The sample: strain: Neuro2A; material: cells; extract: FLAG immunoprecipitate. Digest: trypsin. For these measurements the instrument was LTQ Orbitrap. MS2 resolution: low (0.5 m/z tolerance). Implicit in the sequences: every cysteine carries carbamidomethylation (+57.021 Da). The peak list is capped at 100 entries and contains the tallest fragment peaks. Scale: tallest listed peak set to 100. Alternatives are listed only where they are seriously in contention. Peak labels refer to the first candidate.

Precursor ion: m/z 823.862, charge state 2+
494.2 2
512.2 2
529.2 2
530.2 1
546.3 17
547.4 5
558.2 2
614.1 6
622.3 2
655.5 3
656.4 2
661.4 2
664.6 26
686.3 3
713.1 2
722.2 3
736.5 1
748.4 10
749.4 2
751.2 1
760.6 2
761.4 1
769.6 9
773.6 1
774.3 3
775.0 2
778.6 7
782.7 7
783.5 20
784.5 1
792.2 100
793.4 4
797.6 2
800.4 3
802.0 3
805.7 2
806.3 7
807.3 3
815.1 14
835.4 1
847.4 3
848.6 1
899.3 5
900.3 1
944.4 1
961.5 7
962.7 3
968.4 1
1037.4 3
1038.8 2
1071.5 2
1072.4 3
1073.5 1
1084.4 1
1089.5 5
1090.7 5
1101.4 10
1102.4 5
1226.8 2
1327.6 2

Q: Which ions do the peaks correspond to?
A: y4 (546.3) | y5 +D (661.4) | y6 +S (748.4) | y7 +V (847.4) | y8 +N (961.5) | y9 +Q (1089.5) | y11++ +TH (664.6) | b5 (558.2) | b6 +Q (686.3) | b7 +N (800.4) | b8 +V (899.3) | b10 +SD (1101.4) | y9-NH3 (1072.4) | p-H2O++ (815.1) | y4 isotope (547.4) | y6 isotope (749.4) | b8 isotope (900.3) | y9-NH3 isotope (1073.5) | b10 isotope (1102.4)

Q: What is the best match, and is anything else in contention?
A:
* M(+15.99)GDTHQNVSDNKER: 0.99